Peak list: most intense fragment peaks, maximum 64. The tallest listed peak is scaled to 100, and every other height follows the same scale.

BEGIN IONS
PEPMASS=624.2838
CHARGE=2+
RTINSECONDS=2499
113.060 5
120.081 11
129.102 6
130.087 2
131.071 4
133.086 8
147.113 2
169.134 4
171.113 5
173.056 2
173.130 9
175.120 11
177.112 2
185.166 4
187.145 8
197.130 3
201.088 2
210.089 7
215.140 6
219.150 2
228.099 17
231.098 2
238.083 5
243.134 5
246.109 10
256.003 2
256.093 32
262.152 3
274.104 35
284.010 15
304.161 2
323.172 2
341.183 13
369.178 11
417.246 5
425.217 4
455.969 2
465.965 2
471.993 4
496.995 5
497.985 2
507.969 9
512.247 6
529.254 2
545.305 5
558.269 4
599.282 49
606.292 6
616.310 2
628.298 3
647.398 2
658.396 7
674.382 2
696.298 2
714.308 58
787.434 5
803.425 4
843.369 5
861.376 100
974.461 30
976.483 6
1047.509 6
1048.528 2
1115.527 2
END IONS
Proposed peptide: DGTLFDSSYSR
Certainty: 99%
Alternatives: none found
Precursor error: +5.2 ppm | Order not shown by the fragments: D1-G2
Ion assignments: y1 175.120; y2 262.152; y3 425.217; y4 512.247; y5 599.282; y6 714.308; y7 861.376; y8 974.461; b2 173.056; b3 274.104; y6-H2O 696.298; y7-H2O 843.369; y9-H2O(2+) 529.254; b3-H2O 256.093; b4-H2O 369.178; a3 246.109; TL-CO internal 187.145; TL-H2O internal 197.130; TL internal 215.140; immonium F 120.081

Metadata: Derived from Homo sapiens. The peptide ions were fragmented by HCD.